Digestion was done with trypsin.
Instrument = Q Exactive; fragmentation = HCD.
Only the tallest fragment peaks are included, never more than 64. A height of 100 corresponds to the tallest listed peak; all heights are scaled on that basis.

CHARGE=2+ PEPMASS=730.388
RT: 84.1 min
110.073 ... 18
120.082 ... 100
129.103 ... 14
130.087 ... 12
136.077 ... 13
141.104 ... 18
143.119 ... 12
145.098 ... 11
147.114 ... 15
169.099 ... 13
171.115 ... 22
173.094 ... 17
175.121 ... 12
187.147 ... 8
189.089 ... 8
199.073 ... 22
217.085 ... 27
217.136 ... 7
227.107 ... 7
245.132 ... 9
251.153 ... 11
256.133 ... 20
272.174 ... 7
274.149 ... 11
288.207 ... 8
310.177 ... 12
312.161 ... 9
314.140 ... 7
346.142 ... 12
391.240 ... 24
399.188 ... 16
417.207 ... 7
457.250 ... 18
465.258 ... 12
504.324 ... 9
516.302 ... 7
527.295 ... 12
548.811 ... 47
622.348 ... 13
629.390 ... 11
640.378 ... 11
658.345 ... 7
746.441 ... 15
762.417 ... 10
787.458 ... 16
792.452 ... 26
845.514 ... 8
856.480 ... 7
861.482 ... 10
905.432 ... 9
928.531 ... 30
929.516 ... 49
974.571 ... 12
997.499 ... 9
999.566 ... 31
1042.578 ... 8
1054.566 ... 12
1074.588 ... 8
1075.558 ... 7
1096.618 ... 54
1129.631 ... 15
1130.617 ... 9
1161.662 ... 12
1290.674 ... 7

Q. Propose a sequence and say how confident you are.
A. ESFPAGSTLIFYK
How sure: 99%

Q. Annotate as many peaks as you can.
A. imm F (120.082), y10 (1096.618), y10^2 (548.811), y9 (999.566), y8 (928.531), b2 (217.085), b2-H2O (199.073), internal PA-CO (141.104), y3 (457.250), y1 (147.114), y1-H2O (129.103), y11^2 (622.348), imm Y (136.077), internal PA (169.099), b3-H2O (346.142), y1-NH3 (130.087), y2 (310.177), internal FP (245.132), a2 (189.089), internal FP-CO (217.136)

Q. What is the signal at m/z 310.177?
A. Assignment for m/z 310.177: y2, i.e. the last 2 residues (YK), charge 1+.